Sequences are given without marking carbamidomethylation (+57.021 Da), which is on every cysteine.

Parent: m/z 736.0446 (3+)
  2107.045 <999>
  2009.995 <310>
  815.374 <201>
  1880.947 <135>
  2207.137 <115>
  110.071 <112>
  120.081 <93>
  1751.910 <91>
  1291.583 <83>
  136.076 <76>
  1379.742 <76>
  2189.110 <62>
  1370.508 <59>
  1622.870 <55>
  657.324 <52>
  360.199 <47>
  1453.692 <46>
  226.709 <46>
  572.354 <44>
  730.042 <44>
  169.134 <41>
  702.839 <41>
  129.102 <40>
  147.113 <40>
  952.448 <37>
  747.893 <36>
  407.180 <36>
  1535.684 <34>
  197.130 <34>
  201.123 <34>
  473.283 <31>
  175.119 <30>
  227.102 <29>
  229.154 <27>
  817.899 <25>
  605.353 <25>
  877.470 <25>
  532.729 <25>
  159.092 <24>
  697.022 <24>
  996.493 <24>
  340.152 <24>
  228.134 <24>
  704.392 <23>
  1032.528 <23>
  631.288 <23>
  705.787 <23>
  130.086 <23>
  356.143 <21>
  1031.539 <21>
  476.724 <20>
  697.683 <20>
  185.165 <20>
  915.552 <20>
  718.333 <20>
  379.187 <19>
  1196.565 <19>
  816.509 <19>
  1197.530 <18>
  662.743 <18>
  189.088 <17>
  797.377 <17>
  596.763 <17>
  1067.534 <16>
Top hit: VPEEEKDTNVQVLMVLGAGR plus a sodium ion in place of a proton (+21.982 Da), site not determined
Conf.: 0.90
Competing matches: none close
Source protein: Protein arginine N-methyltransferase 5 (PRMT5, O14744); Position in protein: 349-368; Organism: Homo sapiens
Peak assignments:
| m/z | ion |
|---|---|
| 175.119 | y1 +R |
| 360.199 | y4 +GAG |
| 473.283 | y5 +L |
| 572.354 | y6 +V |
| 915.552 | y9 +VLM |
| 747.893 | y14++ |
| 1622.870 | y15 +K |
| 1751.910 | y16 +E |
| 1880.947 | y17 +E |
| 2009.995 | y18 +E |
| 2107.045 | y19 +P |
| 197.130 | b2 +VP |
| 532.729 | b9++ |
| 1291.583 | b11 +VQ |
| 817.899 | b14++ +VLM |
| 996.493 | y18-H2O++ |
| 169.134 | a2 |
| 730.042 | precursor-H2O+++ |
| 227.102 | int(PE) |
| 228.134 | int(VQ) |
| 356.143 | int(PEE) |

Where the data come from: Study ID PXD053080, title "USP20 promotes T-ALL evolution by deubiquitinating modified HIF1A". Taxon: Homo sapiens. The sample: material: cell lysate immunoprecipitate; genotype: USP20-Flag overexpression; treatment: anti-Flag (USP20-Flag) pull-down. Peptides were generated by digestion with trypsin. Source instrument: Orbitrap Exploris 480. Multiply charged fragments may be listed at their singly charged m/z, since the data were charge-deconvoluted.